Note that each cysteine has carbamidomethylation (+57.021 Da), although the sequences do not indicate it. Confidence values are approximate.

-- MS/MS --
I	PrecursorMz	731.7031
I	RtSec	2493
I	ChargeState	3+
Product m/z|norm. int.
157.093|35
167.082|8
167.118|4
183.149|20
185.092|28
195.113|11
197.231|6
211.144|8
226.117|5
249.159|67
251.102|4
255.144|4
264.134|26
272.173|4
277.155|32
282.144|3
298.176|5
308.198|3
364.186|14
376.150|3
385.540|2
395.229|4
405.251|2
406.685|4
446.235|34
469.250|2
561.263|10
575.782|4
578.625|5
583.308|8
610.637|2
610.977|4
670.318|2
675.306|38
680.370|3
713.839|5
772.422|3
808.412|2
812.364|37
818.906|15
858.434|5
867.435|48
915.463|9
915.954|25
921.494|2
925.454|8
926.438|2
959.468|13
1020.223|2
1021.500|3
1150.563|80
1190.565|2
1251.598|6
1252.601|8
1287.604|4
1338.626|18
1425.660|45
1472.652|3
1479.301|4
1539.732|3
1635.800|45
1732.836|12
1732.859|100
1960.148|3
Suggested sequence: IYSPPPISSTPQLHNDSSPR (99%)
Mods: none; Chemical formula: C96H149N27O32; Theoretical neutral mass: 2192.0862 Da; Precursor mass error: +0.6 ppm; Explained intensity: 76%; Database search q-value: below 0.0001; Protein match: Putative signalling cascade component (pro40, Q6KCN9); Protein's organism: Sordaria macrospora; Neutral mass: 2192.087 Da
Fragment annotation: 167.082 = int(SP-H2O); 167.118 = int(PP-CO); 183.149 = int(PI-CO); 185.092 = int(SP); 195.113 = int(PP); 211.144 = int(PI); 226.117 = int(PQ); 249.159 = a2; 251.102 = int(YS); 255.144 = y2-NH3; 264.134 = int(SPP-H2O); 272.173 = y2; 277.155 = b2; 282.144 = int(SPP); 298.176 = int(PIS); 308.198 = int(PPI); 364.186 = b3; 395.229 = int(PPIS); 405.251 = int(PPPI); 406.685 = y7²⁺; 446.235 = y4; 561.263 = y5; 575.782 = y10²⁺; 583.308 = int(PPISST); 675.306 = y6; 808.412 = b15-NH3²⁺; 812.364 = y7; 915.463 = y17²⁺; 925.454 = y8; 1150.563 = y10; 1251.598 = y11; 1252.601 = y11 M+1; 1338.626 = y12; 1425.660 = y13; 1635.800 = y15; 1732.859 = y16

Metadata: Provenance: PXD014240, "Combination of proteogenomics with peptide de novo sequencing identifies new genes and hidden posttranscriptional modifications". The specimen is from Sordaria macrospora. The sample: strain: R19027 (wild type); genotype: wild type; genome: PRJNA391581; material: mycelium; time: 7 days; medium: BMM liquid medium; method: trypsin digestion, pH 8. The proteins were cleaved with trypsin.